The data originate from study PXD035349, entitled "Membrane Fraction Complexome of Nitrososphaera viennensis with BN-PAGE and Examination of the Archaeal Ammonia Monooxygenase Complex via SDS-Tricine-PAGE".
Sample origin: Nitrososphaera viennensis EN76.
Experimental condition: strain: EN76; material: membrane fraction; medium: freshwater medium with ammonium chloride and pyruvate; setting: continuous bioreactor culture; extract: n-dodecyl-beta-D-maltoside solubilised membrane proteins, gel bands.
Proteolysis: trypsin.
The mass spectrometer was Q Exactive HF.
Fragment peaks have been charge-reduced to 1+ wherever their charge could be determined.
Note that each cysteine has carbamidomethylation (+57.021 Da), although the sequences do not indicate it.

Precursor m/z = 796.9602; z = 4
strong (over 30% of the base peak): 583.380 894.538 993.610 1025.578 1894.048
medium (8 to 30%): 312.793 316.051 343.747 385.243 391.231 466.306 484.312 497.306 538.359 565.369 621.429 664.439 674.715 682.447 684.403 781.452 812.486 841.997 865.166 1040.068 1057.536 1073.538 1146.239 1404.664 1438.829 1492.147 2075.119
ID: RIVVTDPIVLNAPDVGEIEITKPINLIDK (90%)
Modified residues: none; Calculated monoisotopic mass: 3183.8119 Da; Precursor mass error: -0.1 ppm; Explained intensity: 46%; Bond coverage: 7 of 28; From protein: Uncharacterized protein (NVIE_001500, A0A060HFG1); Organism: Nitrososphaera viennensis; Order taken from the database: R1-D6, N11-A12, P13-K22, P23-K29
Marked peaks: 1894.048 = y17, 894.538 = b8, 993.610 = b9, 684.403 = b6, 781.452 = b7, 497.306 = b9^2, 391.231 = b7^2, 812.486 = y7, 1040.068 = y19^2